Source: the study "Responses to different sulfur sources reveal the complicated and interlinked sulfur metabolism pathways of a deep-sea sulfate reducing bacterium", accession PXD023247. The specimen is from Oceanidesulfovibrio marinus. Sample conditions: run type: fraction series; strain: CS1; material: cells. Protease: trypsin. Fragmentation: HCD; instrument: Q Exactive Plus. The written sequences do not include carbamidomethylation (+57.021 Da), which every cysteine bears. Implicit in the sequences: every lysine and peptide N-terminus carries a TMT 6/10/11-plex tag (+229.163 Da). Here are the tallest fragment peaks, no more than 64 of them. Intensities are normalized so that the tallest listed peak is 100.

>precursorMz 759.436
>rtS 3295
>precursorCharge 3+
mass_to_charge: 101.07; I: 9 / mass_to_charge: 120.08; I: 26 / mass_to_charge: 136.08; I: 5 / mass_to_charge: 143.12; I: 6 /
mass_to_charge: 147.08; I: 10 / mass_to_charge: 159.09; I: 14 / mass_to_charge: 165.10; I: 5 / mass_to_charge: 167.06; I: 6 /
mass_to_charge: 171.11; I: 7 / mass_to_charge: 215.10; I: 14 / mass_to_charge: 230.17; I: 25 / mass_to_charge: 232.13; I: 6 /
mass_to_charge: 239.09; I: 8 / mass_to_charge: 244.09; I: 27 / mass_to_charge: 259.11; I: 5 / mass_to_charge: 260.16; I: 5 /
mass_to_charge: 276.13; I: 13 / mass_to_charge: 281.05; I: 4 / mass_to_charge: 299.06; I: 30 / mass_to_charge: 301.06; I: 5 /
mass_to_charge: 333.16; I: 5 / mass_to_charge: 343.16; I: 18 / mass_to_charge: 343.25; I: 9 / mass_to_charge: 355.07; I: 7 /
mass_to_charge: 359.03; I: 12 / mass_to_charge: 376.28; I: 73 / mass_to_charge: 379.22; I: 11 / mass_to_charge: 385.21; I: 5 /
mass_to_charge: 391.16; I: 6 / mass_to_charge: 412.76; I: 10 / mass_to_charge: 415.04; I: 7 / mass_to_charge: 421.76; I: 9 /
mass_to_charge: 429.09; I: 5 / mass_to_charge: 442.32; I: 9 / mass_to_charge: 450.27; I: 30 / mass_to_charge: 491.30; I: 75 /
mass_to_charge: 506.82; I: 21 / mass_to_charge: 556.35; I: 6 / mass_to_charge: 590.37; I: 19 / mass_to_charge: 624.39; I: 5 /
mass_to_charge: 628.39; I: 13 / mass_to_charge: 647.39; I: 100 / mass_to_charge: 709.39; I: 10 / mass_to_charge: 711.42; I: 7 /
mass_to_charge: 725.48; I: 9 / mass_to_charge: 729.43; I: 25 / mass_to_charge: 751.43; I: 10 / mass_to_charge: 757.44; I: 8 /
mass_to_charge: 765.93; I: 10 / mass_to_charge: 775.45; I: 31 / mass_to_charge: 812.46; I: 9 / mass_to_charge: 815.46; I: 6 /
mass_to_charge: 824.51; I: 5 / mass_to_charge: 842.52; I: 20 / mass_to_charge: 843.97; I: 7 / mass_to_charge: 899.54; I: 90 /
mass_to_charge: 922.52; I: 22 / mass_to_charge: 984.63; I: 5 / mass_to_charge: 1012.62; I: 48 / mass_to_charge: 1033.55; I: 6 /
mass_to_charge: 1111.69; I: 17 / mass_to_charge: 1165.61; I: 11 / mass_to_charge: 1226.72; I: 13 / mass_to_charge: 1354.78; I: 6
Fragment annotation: 376.28 [y1 +K] | 491.30 [y2 +D] | 590.37 [y3 +V] | 647.39 [y4 +G] | 775.45 [y5 +Q] | 922.52 [y6 +F] | 1165.61 [y8 +DQ] | 343.25 [b1 +I] | 442.32 [b2 +V] | 628.39 [b4 +GE] | 729.43 [b5 +T] | 842.52 [b6 +L] | 899.54 [b7 +G] | 1012.62 [b8 +I] | 1111.69 [b9 +V] | 1226.72 [b10 +D] | 1354.78 [b11 +Q] | 757.44 [y5-H2O] | 379.22 [y5-H2O^2] | 1033.55 [y7-NH3] | 711.42 [b5-H2O] | 824.51 [b6-H2O] | 984.63 [a8] | 143.12 [LG-CO internal] | 171.11 [LG internal] | 215.10 [VD internal] | 244.09 [DQ internal] | 276.13 [QF internal] | 333.16 [FQG internal] | 343.16 [VDQ internal] | 385.21 [GIVD internal] | 391.16 [DQF internal] | 101.07 [immonium Q] | 120.08 [immonium F] | 230.17 [tag ion]
Candidate sequences: {"IVGETLGIVDQFQGVDK": 0.99}
Mods: only the fixed ones; Calculated mass: 2275.2829 Da; Explained intensity: 74%; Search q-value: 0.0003; From protein: Electron transfer flavoprotein subunit beta (DQK91_00990, A0A6P1ZL71); Organism: Oceanidesulfovibrio marinus; Neutral mass: 2275.286 Da; Residues whose order the peaks leave open: G3-E4